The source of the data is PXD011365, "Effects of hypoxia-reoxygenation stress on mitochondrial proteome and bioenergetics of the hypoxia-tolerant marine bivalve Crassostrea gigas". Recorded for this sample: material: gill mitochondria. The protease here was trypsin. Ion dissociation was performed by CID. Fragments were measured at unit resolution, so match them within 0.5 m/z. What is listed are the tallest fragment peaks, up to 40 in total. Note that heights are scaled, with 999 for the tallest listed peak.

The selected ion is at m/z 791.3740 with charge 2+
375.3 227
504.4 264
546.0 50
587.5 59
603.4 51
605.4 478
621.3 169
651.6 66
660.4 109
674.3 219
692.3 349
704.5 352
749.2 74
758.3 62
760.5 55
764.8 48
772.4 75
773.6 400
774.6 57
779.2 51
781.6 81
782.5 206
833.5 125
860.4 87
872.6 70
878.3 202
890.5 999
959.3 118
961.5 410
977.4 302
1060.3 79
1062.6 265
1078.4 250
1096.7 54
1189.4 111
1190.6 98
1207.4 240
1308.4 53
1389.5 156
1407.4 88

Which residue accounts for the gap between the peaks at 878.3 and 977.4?
Between the peaks lies a gap of 99.1, matching valine (V), for which the residue mass is 99.1.

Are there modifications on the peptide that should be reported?
Nope.

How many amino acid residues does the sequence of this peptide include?
It contains 14 residues.

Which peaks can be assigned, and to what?
y3 +TVR = 375.3; y4 +E = 504.4; y5 +T = 605.4; y6 +V = 704.5; y7 +E = 833.5; y8 +G = 890.5; y9 +A = 961.5; y10 +T = 1062.6; y12++ +EQ = 660.4; b5 = 621.3; b6 +A = 692.3; b7 +G = 749.2; b8 +E = 878.3; b9 +V = 977.4; b10 +T = 1078.4; b11 +E = 1207.4; b12 +T = 1308.4; b13 +V = 1407.4; y8-H2O = 872.6; y12-H2O++ = 651.6; b5-H2O = 603.4; b6-H2O = 674.3; b8-H2O = 860.4; b9-H2O = 959.3; b10-H2O = 1060.3; b11-H2O = 1189.4; b13-H2O = 1389.5; parent-H2O++ = 782.5

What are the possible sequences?
DFEQTAGEVTETVR 99%

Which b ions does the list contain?
b5, b6, b7, b8, b9, b10, b11, b12 and b13.

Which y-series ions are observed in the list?
y3, y4, y5, y6, y7, y8, y9, y10 and y12.